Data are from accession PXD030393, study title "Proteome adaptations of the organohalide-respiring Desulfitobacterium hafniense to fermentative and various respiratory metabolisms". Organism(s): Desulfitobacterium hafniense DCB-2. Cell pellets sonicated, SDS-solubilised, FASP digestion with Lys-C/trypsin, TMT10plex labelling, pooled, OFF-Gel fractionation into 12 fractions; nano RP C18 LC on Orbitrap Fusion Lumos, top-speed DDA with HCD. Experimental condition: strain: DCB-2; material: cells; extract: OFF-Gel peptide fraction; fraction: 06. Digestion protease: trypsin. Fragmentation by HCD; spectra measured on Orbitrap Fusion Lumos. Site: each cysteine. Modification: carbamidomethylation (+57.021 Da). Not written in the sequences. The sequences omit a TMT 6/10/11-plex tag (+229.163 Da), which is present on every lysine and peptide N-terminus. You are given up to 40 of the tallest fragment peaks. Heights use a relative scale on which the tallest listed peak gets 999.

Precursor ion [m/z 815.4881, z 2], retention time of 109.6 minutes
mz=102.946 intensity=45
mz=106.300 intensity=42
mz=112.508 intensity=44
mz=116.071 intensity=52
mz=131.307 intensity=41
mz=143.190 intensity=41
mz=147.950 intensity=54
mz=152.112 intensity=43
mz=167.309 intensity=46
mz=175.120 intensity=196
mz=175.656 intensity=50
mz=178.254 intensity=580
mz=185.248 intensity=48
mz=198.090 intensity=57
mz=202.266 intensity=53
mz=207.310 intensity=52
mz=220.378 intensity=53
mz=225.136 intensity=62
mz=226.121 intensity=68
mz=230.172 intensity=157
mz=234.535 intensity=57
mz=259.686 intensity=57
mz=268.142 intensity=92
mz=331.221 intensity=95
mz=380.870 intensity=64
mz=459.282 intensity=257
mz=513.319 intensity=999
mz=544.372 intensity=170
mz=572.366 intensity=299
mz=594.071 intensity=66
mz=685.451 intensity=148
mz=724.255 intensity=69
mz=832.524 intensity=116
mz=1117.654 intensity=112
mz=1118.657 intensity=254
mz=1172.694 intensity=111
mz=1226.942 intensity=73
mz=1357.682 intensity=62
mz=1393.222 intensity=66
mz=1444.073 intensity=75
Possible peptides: {"TQLIFLGDPLQR": "99%"}
Explained intensity: 51%
Bonds covered: 7 of 11
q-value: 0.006
Neutral mass: 1628.962 Da
Order not shown by the fragments: L6-D8, P9-Q11
Fragment annotation: 513.319: y4; 572.366: b3; 459.282: b2; 175.120: y1; 544.372: a3; 230.172: cleaved tag; 685.451: b4; 832.524: b5; 1117.654: b8; 331.221: b1